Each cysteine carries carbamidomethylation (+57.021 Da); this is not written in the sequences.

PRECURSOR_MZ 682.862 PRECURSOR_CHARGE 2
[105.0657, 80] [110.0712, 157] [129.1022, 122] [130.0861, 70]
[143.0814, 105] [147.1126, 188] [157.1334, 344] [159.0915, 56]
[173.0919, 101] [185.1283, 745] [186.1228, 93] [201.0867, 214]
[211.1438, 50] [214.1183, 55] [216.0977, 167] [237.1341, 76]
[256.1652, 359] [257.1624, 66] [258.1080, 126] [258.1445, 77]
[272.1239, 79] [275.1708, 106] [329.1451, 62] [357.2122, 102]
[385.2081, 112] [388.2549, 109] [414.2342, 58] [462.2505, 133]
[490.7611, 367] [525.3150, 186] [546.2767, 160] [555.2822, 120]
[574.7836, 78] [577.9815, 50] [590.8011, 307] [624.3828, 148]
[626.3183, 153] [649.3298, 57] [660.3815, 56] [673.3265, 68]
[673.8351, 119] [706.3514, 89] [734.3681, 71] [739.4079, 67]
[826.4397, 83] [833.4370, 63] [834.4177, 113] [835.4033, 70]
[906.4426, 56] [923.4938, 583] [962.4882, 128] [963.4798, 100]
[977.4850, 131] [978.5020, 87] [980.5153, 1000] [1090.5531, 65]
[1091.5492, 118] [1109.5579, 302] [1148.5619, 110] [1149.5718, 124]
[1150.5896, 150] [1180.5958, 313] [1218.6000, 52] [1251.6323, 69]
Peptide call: LAAEGPSDVHLQK - 0.99
Modifications: none
Formula: C59H97N17O20
Monoisotopic mass: 1363.7096 Da
Intensity explained: 78%
Cleavages seen: 12 of 12
Precursor neutral mass: 1363.709 Da
Annotated peaks: [(147.11, "y1"), (275.17, "y2"), (388.25, "y3"), (525.32, "y4"), (624.38, "y5"), (739.41, "y6"), (826.44, "y7"), (923.49, "y8"), (462.25, "y8²⁺"), (980.52, "y9"), (490.76, "y9²⁺"), (1109.56, "y10"), (555.28, "y10²⁺"), (1180.60, "y11"), (590.80, "y11²⁺"), (1251.63, "y12"), (185.13, "b2"), (256.17, "b3"), (385.21, "b4"), (626.32, "b7"), (1090.55, "b11"), (1218.60, "b12"), (129.10, "y1-H2O"), (130.09, "y1-NH3"), (257.16, "y2-H2O"), (258.14, "y2-NH3"), (963.48, "y9-NH3"), (1091.55, "y10-H2O"), (546.28, "y10-H2O²⁺"), (157.13, "a2"), (357.21, "a4"), (143.08, "int AA"), (173.09, "int AE-CO"), (201.09, "int AE"), (237.13, "int VH"), (258.11, "int AEG"), (272.12, "int AAE"), (329.15, "int AAEG"), (649.33, "int PSDVHL"), (110.07, "H immonium")]

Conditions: Protein cleavage by trypsin. Instrument and fragmentation method: Orbitrap Exploris 480, HCD.